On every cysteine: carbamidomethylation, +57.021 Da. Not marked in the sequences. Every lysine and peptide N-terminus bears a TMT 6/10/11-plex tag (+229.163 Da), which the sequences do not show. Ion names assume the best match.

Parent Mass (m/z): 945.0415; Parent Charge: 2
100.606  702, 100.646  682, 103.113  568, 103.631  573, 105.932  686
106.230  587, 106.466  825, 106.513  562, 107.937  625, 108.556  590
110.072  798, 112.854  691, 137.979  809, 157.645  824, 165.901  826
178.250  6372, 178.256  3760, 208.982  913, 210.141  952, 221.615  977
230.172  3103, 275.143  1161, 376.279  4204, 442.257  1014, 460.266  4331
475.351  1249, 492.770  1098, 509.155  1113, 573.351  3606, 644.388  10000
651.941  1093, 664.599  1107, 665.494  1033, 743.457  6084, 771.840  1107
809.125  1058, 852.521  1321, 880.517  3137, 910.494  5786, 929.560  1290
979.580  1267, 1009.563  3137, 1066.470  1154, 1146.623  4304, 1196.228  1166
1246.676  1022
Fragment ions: y1 +K = 376.28; y2 +V = 475.35; y6 = 910.49; y7 +V = 1009.56; y8 +H = 1146.62; b2 +ET = 460.27; b3 +I = 573.35; b4 +A = 644.39; b5 +V = 743.46; b6 +H = 880.52; b7 +V = 979.58; b2-H2O = 442.26; a6 = 852.52; Imm-H = 110.07; intact tag = 230.17
Candidate: ETIAVHVTCSSVK 99%
Molecular formula: C76[13C]8H143N19[15N]2O25S
Intensity explained: 60%
Bond coverage: 8 of 12
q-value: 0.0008
From protein: D-lactate dehydrogenase (cytochrome) (Dhaf_3228, B8G1J4)
Taxon: Desulfitobacterium hafniense
Residues the ladder does not order: E1-T2, T8-S11

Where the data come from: Taxonomy: Desulfitobacterium hafniense DCB-2. The sample: strain: DCB-2; material: cells; extract: OFF-Gel peptide fraction; fraction: 09. Enzymatic digestion was performed using trypsin. Acquired on Orbitrap Fusion Lumos with HCD.